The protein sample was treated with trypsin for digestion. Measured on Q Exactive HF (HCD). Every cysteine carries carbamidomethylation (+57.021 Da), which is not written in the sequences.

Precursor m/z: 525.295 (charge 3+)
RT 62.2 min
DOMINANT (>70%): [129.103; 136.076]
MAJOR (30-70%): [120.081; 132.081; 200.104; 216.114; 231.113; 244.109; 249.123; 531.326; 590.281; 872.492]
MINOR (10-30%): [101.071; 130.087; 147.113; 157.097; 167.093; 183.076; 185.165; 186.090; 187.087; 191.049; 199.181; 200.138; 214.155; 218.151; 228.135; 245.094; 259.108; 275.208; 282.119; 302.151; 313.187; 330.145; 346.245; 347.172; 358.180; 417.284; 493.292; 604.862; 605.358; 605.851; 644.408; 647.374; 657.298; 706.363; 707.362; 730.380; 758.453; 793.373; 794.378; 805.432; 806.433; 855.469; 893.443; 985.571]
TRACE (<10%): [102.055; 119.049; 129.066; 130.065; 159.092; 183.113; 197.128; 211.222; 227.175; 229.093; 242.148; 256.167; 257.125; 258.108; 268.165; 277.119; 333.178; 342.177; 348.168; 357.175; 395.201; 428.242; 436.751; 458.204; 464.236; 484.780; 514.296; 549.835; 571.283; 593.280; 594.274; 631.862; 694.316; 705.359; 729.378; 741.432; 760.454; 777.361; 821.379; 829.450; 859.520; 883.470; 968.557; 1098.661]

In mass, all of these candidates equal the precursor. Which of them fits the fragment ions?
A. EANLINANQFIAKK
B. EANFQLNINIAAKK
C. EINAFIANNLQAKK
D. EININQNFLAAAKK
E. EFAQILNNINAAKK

E, that is, EFAQILNNINAAKK. Looking at matched b and y ions, we get 3 for A, 5 for B, 4 for C, 5 for D and 14 for E.

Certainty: 99%
Fragment annotation: 129.103 is y1-18; 120.081 is immonium F; 872.492 is y8; 249.123 is a2; 531.326 is y5; 985.571 is y9; 147.113 is y1; 758.453 is y7; 330.145 is b3-18; 605.358 is y11-17^2+; 130.087 is y1-17; 347.172 is int(FAQ); 275.208 is y2; 493.292 is y9^2+; 855.469 is y8-17; 417.284 is y4; 313.187 is int(AQI); 644.408 is y6; 101.071 is immonium Q; 346.245 is y3; 259.108 is b2-18; 458.204 is b4-18; 1098.661 is y10; 436.751 is y8^2+; 968.557 is y9-17; 342.177 is int(LNN); 257.125 is int(NAA); 428.242 is y8-17^2+; 484.780 is y9-17^2+; 549.835 is y10^2+; 277.119 is b2; 571.283 is b5-18; 514.296 is y5-17; 102.055 is a1; 741.432 is y7-17